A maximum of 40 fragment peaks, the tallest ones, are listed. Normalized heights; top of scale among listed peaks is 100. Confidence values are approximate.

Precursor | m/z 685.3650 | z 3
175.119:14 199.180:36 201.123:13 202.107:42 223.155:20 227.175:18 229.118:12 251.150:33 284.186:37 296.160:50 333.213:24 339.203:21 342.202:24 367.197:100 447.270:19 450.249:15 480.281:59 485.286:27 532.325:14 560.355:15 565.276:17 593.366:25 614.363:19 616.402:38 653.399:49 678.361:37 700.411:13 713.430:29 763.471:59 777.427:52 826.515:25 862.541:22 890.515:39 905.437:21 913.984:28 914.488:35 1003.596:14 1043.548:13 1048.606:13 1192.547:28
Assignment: HLPVIDDDTGEVFGLISVK 99%
Mods: none | Chemical formula: C93H148N22O30 | Bond coverage: 9 of 18 | Taxon: Ectocarpus siliculosus | Precursor neutral mass: 2053.073 Da
Peak annotations:
- y3, 333.21
- y6, 616.40
- y7, 763.47
- y8, 862.54
- y10, 1048.61
- b2, 251.15
- b4, 447.27
- b5, 560.36
- b8, 905.44
- b11, 1192.55
- a2, 223.16

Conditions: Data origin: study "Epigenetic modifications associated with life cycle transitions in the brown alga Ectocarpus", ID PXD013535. This sample is of Ectocarpus siliculosus origin. Conditions of this sample: strain: Ec32; material: histones from isolated nuclei; extract: acid-extracted histones, SDS-PAGE gel band, protease digest. Digestion: trypsin. Fragment spectra were generated by HCD and measured on Q Exactive HF-X.